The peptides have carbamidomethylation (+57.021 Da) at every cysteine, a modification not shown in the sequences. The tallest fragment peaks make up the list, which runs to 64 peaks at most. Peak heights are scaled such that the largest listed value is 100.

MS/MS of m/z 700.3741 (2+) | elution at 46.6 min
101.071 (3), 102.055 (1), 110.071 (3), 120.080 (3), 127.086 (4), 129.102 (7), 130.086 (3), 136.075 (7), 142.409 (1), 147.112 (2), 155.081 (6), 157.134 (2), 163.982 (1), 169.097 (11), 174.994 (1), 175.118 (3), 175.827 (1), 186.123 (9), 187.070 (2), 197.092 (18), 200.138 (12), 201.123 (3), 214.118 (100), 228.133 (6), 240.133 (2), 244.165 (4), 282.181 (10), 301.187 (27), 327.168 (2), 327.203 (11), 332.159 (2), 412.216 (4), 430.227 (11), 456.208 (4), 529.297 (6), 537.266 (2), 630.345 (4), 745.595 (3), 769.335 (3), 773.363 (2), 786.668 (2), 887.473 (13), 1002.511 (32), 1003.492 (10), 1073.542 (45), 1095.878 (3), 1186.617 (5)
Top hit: VNIADGSLTVEGPK, probability 0.99
PTMs: none
Chemical formula: C60H102N16O22
Theoretical neutral mass: 1398.7355 Da
Precursor mass error: -1.3 ppm
Matched intensity: 80%
Cleavages seen: 10 of 13
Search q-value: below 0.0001
Protein: Large ribosomal subunit protein uL6 (rplF, A0AA87NUQ8)
Neutral mass: 1398.734 Da
Residues the ladder does not order: V1-N2, G6-L8
Annotated peaks: 214.118 -> b(2), 1073.542 -> y(11), 1002.511 -> y(10), 301.187 -> y(3), 197.092 -> b(2)-NH3, 887.473 -> y(9), 200.138 -> int. NI-CO, 430.227 -> y(4), 327.203 -> b(3), 186.123 -> a(2), 129.102 -> y(1)-H2O, 155.081 -> int. GP, 529.297 -> y(5), 228.133 -> int. NI, 1186.617 -> y(12), 630.345 -> y(6), 412.216 -> y(4)-H2O, 244.165 -> y(2), 127.086 -> int. GP-CO, 130.086 -> y(1)-NH3, 201.123 -> int. SL, 147.112 -> y(1), 187.070 -> int. AD, 102.055 -> Imm-E

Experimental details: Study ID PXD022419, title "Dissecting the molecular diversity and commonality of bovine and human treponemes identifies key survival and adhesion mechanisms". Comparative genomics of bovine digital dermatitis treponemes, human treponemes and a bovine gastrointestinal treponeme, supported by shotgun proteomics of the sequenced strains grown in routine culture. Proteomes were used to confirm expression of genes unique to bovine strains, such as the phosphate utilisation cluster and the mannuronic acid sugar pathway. The sample: material: cell pellet. Enzyme: trypsin. Instrument: Q Exactive.